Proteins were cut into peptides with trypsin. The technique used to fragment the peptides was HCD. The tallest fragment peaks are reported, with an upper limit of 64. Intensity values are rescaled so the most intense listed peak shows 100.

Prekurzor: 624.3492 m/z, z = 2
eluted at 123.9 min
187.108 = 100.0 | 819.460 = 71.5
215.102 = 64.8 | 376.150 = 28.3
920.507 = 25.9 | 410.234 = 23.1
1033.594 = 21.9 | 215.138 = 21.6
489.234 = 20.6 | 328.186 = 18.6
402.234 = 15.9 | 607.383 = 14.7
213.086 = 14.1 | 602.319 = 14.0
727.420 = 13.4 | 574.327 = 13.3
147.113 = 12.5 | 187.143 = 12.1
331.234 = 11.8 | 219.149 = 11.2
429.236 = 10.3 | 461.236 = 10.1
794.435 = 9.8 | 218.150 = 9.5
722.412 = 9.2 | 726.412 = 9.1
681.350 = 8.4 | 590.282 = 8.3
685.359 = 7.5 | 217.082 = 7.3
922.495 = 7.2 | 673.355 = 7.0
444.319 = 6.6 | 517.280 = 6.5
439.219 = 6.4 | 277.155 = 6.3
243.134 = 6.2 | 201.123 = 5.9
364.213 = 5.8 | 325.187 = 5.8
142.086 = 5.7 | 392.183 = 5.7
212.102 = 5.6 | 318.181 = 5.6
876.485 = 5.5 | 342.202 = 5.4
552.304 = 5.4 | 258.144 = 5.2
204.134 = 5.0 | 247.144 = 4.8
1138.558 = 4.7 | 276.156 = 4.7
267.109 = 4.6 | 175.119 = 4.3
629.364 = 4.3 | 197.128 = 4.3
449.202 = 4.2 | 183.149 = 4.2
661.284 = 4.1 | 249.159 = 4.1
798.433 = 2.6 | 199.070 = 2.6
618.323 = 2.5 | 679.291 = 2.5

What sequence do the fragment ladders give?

Neutral precursor mass: 1246.684 Da, from m/z 624.3492 at charge 2+.

y ions in order from the C-terminus, measured from water plus a proton (19.018):
y1 147.113: +128.095 = K
y2 218.150: +71.037 = A
y3 331.234: +113.084 = L/I
y4 444.319: +113.085 = L/I
y5 607.383: +163.064 = Y
y6 722.412: +115.029 = D
y7 819.460: +97.048 = P
y8 920.507: +101.047 = T
y9 1033.594: +113.087 = L/I
The whole peptide (MH+) lies 214.10 above the last y ion, matching a gap (could be D + V, in either order)

b series (read from the N-terminus; start 1.007, a proton):
b2 215.102: +214.095 = a gap (could be D + V, in either order)
b3 328.186: +113.084 = L/I
b4 429.236: +101.050 = T

What the steps support is <gap 214.095>LTPDYLLAK; they leave the rest open. L = Leu or Ile.

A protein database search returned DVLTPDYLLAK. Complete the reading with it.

- DV: calculated 214.095, observed 214.095
Peptide mass: 1246.681 Da (calculated).

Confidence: secure
Peaks accounted for:
147.113,y1
187.108,a2
187.143,internal-LT-CO
197.128,internal-LT-H2O
201.123,y2-NH3
213.086,internal-PD
215.102,b2
215.138,internal-LT
218.150,y2
249.159,internal-YL-CO
277.155,internal-YL
328.186,b3
331.234,y3
376.150,internal-PDY
392.183,internal-DYL
410.234,y7^2+
429.236,b4
444.319,y4
489.234,internal-PDYL
602.319,internal-PDYLL
607.383,y5
673.355,internal-PDYLLA
722.412,y6
819.460,y7
920.507,y8
1033.594,y9